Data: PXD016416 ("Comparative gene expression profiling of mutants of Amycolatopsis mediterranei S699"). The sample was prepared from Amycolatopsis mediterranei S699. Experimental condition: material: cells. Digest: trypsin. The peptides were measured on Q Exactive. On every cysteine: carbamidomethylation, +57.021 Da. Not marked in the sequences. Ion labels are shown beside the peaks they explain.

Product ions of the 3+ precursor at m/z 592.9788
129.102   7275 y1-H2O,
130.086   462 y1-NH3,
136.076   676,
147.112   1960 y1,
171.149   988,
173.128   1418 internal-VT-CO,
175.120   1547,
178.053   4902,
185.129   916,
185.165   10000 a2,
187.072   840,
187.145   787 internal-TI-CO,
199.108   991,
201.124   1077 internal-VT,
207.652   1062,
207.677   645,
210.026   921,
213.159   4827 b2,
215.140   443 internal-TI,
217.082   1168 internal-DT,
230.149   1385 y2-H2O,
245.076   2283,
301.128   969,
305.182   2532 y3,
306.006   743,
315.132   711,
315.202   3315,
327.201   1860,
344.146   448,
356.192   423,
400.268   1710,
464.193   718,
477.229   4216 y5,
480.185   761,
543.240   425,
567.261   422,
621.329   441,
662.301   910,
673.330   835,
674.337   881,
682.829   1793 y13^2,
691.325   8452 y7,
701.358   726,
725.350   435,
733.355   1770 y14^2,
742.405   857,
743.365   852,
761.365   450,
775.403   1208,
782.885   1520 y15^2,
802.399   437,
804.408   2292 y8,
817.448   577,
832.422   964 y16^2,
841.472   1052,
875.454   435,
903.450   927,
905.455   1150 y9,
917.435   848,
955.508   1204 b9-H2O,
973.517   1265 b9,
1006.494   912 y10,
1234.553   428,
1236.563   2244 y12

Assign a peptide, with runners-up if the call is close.
IVVTKDDTTIVDGDGTK
Posterior probability: 0.99
Also possible: none

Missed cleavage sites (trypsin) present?
1: after K5.

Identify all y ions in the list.
y1, y3, y5, y7, y8, y9, y10, y12, y13, y14, y15 and y16.

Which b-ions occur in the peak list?
b2 and b9.